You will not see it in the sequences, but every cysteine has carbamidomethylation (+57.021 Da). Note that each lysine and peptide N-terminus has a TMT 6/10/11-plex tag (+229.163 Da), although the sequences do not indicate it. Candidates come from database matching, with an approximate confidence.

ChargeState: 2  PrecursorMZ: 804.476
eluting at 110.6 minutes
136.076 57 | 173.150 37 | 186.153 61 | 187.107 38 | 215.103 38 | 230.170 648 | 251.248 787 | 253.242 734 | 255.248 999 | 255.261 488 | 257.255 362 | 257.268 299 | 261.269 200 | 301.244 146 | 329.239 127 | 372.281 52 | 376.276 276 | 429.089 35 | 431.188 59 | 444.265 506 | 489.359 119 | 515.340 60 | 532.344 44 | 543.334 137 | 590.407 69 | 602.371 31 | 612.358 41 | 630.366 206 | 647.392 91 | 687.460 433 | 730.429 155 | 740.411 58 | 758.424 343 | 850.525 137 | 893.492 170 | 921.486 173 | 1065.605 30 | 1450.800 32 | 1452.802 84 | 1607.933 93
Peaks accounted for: 230.170 [intact tag]; 444.265 [b(2)]; 687.460 [y(4)]; 758.424 [b(5)]; 376.276 [y(1)]; 630.366 [b(4)]; 921.486 [b(6)]; 893.492 [a(6)]; 730.429 [a(5)]; 301.244 [a(1)]; 850.525 [y(5)]; 543.334 [b(3)]; 329.239 [b(1)]; 489.359 [y(2)]; 1607.933 [prec]; 590.407 [y(3)]; 515.340 [a(3)]; 740.411 [b(5)-H2O]; 136.076 [imm. Y]; 612.358 [b(4)-H2O]; 602.371 [a(4)]; 1065.605 [y(7)]
Assignment: VDVSQYPTIK
Confidence in the match: confident
Molecular formula: C68[13C]8H124N14[15N]2O21
Monoisotopic mass: 1606.9336 Da
Backbone bonds with an ion: 9 of 9
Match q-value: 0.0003
From protein: Maleylacetoacetate isomerase (A0A3Q2EJS9)
Location: 178-187
Order not fixed by the main ion series: none

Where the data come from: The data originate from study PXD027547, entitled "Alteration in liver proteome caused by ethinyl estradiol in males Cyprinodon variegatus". Biological source: Cyprinodon variegatus. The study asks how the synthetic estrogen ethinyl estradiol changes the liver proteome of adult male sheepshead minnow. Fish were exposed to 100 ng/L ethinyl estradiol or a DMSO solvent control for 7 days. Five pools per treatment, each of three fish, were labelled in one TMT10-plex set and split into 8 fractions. Sample conditions: run type: fraction series; material: liver; sex: male; TMT mix: 5 ethinyl estradiol 100 ng/L pools and 5 solvent control (DMSO) pools; time: 7 days exposure. The protein sample was treated with trypsin for digestion. Data acquired on LTQ Orbitrap Elite.